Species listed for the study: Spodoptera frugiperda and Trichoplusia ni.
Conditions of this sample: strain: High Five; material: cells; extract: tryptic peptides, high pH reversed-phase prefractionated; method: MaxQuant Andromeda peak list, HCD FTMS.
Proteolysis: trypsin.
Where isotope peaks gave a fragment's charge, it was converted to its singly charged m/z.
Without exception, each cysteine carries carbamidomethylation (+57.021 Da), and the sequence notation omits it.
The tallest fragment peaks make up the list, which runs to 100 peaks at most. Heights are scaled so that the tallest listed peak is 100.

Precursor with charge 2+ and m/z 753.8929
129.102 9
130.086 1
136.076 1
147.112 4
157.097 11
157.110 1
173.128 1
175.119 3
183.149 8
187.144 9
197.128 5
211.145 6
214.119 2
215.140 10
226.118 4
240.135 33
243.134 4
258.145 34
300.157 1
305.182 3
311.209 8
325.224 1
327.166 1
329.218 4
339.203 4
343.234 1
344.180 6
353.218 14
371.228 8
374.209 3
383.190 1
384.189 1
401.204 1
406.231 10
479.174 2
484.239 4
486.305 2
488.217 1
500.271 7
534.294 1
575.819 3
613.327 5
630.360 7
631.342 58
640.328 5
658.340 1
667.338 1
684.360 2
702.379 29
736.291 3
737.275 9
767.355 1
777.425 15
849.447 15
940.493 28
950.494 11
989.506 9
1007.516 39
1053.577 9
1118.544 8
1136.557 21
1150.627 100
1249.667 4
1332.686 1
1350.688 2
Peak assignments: 147.112 is y1, 305.182 is y3, 406.231 is y4, 534.294 is y5, 631.342 is y6, 702.379 is y7, 849.447 is y8, 950.494 is y9, 1007.516 is y10, 1136.557 is y11, 1350.688 is y13, 157.097 is b1, 258.145 is b2, 371.228 is b3, 500.271 is b4, 658.340 is b6, 130.086 is y1-NH3, 613.327 is y6-H2O, 989.506 is y10-H2O, 1118.544 is y11-H2O, 1332.686 is y13-H2O, 667.338 is y13-NH3++, 240.135 is b2-H2O, 353.218 is b3-H2O, 640.328 is b6-H2O, 129.102 is a1, 343.234 is a3, 187.144 is int. TL-CO, 197.128 is int. TL-H2O, 215.140 is int. TL, 226.118 is int. PQ, 243.134 is int. LE, 300.157 is int. LEG, 327.166 is int. PQT, 344.180 is int. TLE, 384.189 is int. PQTG, 401.204 is int. TLEG
Best match: [+43.0058]-ITLEGTFAPQTGTK
Confidence: 90%
Also possible: none
Molecular formula: C66H107N17O23 | Precursor mass error: -0.9 ppm | Explained intensity: 62% | Backbone bonds with an ion: 12 of 13 | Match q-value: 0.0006 | Species: Trichoplusia ni | Order taken from the database: G12-T13